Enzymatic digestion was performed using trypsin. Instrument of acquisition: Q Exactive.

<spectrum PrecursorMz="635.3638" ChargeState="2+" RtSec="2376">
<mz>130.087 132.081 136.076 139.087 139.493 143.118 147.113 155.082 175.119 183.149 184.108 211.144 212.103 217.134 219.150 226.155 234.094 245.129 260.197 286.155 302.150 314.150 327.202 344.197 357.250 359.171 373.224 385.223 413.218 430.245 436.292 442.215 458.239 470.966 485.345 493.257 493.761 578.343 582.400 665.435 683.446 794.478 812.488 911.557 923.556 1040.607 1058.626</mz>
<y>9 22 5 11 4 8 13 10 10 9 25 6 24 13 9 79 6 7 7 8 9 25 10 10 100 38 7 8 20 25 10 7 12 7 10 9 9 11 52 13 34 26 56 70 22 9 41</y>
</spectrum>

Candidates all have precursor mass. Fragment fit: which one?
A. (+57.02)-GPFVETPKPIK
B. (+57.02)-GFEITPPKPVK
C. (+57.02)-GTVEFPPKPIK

Answer: A ((+57.02)-GPFVETPKPIK).

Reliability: probable
What each peak is: y(1)-NH3 = 130.087, y(1) = 147.113, PI-CO internal = 183.149, a(2) = 184.108, PI internal = 211.144, b(2) = 212.103, PF-CO internal = 217.134, PK internal = 226.155, PF internal = 245.129, y(2) = 260.197, TPK internal = 327.202, PFV internal = 344.197, y(3) = 357.250, b(3) = 359.171, a(4) = 430.245, PKPI internal = 436.292, b(4) = 458.239, y(4) = 485.345, y(10)²⁺ = 578.343, y(5) = 582.400, y(6)-H2O = 665.435, y(6) = 683.446, y(7)-H2O = 794.478, y(7) = 812.488, y(8) = 911.557, y(9)-H2O = 1040.607, y(9) = 1058.626